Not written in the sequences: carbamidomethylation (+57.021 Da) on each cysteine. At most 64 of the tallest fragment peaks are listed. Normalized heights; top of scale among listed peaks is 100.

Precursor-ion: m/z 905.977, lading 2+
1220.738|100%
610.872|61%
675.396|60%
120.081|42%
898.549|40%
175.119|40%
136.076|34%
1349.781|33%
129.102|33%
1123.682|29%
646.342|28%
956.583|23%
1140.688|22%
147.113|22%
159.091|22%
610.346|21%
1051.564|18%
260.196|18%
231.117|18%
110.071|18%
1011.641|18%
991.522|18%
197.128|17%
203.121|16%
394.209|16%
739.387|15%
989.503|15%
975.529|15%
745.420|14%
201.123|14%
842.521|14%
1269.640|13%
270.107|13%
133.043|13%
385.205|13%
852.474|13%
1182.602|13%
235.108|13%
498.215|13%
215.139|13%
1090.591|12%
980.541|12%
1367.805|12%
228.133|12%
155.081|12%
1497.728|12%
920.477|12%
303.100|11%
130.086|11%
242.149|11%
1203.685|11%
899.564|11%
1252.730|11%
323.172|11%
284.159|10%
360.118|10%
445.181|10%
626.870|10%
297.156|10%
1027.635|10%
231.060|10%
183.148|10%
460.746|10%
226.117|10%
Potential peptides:
1. VMACEPPALVELVGAVR (prob. 90%)
Modifications: only the fixed ones | Molecular formula: C79H135N21O23S2 | Intensity explained: 31% | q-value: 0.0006 | Species: Mus musculus | Precursor neutral mass: 1809.939 Da | Residues the ladder does not order: V1-M2, A3-C4, P7-V16
Labelled peaks: 133.043 imm(C(cam)); 175.119 y1; 203.121 a2; 228.133 VGA internal; 231.117 b2; 610.872 y12++; 675.396 y13++; 1123.682 y11; 1220.738 y12; 1349.781 y13

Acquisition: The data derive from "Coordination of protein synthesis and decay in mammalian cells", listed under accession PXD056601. Sample source (organism): Mus musculus. The digestion used trypsin. MS/MS on Orbitrap Exploris 480, fragmentation by HCD.